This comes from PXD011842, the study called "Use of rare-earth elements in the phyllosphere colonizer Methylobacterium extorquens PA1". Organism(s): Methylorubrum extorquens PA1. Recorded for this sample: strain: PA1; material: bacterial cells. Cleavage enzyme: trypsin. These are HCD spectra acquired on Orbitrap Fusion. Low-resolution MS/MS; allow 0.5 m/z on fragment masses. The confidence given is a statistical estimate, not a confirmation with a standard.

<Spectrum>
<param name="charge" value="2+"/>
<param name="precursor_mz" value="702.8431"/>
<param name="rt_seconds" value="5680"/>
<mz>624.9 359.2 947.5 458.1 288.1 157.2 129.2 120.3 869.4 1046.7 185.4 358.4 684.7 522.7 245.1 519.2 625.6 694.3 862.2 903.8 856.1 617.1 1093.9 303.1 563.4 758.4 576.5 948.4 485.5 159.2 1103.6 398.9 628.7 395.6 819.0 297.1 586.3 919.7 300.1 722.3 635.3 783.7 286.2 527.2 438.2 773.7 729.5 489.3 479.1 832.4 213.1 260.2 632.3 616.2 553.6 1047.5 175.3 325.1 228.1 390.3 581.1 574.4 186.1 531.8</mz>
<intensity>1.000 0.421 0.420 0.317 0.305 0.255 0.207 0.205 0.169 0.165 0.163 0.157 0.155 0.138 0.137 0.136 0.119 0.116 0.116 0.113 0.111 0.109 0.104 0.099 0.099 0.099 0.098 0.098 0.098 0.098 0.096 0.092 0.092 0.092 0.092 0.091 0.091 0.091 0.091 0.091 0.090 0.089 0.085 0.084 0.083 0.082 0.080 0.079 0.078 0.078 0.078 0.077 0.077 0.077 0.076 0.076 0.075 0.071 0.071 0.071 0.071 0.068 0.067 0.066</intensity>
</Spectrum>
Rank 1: (+43.01)-LMAVDEAIESGAR, probability 0.90
Modifications: carbamylation on the N-terminus; Chemical formula: C57H97N17O22S; Monoisotopic mass: 1403.6715 Da; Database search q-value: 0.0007; Protein match: Alanine--tRNA ligase (alaS, A9W5Y4); Observed mass: 1403.672 Da
Explained peaks: 129.2 [a1], 157.2 [b1 or y1-H2O], 175.3 [y1], 228.1 [y2-H2O], 260.2 [a2], 286.2 [y3-NH3], 288.1 [b2], 303.1 [y3], 359.2 [b3], 390.3 [y4], 458.1 [b4], 519.2 [y5], 624.9 [y12 2+], 632.3 [y6], 832.4 [y8], 947.5 [y9], 948.4 [y9 isotope], 1046.7 [y10]